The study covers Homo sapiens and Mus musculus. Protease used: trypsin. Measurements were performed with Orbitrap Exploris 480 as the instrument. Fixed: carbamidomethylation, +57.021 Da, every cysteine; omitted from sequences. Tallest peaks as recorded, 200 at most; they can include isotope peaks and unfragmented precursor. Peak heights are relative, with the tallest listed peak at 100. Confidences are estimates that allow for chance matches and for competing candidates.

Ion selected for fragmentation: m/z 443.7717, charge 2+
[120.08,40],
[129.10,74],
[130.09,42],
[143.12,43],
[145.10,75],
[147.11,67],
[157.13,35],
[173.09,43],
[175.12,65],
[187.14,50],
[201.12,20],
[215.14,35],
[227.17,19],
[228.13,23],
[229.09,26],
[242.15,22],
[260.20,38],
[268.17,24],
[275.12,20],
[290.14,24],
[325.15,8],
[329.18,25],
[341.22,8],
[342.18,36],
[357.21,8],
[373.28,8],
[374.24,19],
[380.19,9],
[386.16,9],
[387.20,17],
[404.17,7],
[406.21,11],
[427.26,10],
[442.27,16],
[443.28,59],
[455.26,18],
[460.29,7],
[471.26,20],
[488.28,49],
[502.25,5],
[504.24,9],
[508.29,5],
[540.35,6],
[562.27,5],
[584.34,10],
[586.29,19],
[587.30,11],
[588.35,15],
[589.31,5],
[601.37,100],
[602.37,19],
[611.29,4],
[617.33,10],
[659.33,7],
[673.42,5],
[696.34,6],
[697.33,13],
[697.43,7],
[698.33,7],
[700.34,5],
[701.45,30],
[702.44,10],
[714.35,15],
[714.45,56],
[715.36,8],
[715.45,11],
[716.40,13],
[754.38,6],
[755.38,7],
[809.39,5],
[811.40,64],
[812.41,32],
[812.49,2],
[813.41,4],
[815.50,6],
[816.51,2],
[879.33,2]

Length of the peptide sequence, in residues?
8 amino acid residues.

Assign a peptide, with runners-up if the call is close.
- ATLLNNLK [0.99]

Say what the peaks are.
- 129.10: y1-H2O
- 130.09: y1-NH3
- 145.10: a2
- 147.11: y1
- 173.09: b2
- 260.20: y2
- 268.17: b3-H2O
- 341.22: LLN internal
- 342.18: LNN internal
- 357.21: y3-NH3
- 374.24: y3
- 442.27: TLLN internal
- 455.26: LLNN internal
- 471.26: y4-NH3
- 488.28: y4
- 584.34: y5-NH3
- 601.37: y5
- 602.37: y5+i
- 697.43: y6-NH3
- 714.45: y6
- 715.45: y6+i
- 815.50: y7
- 816.51: y7+i

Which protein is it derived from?
Splicing factor 3B subunit 1 (SF3B1, O75533, Homo sapiens), residues 1095 to 1102 (not unique: other genes encoding it, 1).

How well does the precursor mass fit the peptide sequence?
Calc. m/z 443.7715, error +0.5 ppm.